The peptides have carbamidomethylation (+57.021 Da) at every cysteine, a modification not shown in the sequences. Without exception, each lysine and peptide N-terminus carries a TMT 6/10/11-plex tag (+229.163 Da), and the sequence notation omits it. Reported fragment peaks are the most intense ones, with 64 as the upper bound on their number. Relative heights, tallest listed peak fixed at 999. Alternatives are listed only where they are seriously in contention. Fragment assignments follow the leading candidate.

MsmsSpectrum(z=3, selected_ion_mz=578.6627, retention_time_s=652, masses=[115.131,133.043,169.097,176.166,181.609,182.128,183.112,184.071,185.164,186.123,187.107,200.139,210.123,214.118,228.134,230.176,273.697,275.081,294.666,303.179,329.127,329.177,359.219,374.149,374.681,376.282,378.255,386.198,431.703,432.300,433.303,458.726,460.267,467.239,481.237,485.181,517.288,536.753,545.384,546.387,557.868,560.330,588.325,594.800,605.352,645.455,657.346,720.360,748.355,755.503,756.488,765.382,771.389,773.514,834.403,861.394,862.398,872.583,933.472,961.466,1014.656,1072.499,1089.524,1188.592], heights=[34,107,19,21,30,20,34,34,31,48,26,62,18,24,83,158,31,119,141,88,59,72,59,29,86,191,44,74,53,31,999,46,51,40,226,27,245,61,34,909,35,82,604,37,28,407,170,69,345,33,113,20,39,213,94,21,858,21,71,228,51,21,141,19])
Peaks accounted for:
133.043 C(cam) immonium
273.697 y3^2+
359.219 b1
376.282 y1
433.303 y2
460.267 b2
517.288 b3
546.387 y3
560.330 a4
588.325 b4
645.455 y4
720.360 a5
748.355 b5
756.488 y5-17
773.514 y5
834.403 a6
862.398 b6
872.583 y6
933.472 a7
961.466 b7
1072.499 b8-17
1089.524 b8
1188.592 b9
Call: ETGACNVQVIGK [99%]
Theoretical neutral mass: 1732.9548 Da
Precursor mass error: +6.6 ppm
Explained intensity: 72%
Backbone bonds with an ion: 11 of 11
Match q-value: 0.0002
Precursor neutral mass: 1732.966 Da

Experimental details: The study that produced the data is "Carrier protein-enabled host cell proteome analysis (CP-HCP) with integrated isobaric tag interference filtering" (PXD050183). The sample was prepared from Escherichia coli. The study tests how a high-abundance recombinant protein (BSA) interferes with quantification of E. coli host cell proteins in TMT-multiplexed carrier-proteome experiments. It compares MS2 and MS3 (SPS with real-time search) acquisition methods and introduces an interference detection channel to flag co-isolation and co-fragmentation. Recorded for this sample: strain: DH5-alpha; material: cell lysate digest; medium: LB broth. Proteins were subjected to digestion with trypsin. Fragmentation: HCD; instrument: Orbitrap Fusion.